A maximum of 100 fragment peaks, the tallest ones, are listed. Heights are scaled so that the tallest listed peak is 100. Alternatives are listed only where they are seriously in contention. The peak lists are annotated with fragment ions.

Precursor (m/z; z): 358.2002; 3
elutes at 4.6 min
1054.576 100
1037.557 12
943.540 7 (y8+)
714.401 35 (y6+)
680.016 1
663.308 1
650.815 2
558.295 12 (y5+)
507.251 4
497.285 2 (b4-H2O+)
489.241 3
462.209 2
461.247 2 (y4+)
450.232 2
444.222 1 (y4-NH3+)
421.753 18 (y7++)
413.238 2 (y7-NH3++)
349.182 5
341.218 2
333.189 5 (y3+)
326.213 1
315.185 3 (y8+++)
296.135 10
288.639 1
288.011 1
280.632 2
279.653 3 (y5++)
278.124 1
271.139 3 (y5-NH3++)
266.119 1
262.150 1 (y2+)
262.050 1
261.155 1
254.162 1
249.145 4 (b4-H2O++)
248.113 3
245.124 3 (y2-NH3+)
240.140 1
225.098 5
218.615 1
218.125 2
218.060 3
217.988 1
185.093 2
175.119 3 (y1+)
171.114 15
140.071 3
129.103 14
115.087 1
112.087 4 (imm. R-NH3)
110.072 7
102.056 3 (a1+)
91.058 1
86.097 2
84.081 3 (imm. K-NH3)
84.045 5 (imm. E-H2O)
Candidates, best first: {"ETKRPQASR": 0.99}
Modified residues: none | Calculated monoisotopic mass: 1071.5785 Da | Error: +0.2 ppm | Share of listed intensity explained: 35% | Organism: Homo sapiens | Stretches of unproven order: none
Probable second peptide in the scan: HSAPSSGTSSR/3 at m/z 358.50, with b2+ 225.098, b3+ 296.135, y3+ 349.182, y4+ 450.232, y5+ 507.251

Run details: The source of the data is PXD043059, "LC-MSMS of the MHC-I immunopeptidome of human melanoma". The sample originates from Homo sapiens. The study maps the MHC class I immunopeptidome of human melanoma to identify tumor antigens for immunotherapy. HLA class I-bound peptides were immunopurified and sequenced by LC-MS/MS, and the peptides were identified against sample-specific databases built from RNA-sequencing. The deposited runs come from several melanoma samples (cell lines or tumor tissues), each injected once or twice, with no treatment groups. The peptides went into the measurement without being digested by a protease. Tandem mass spectra were obtained on orbitrap.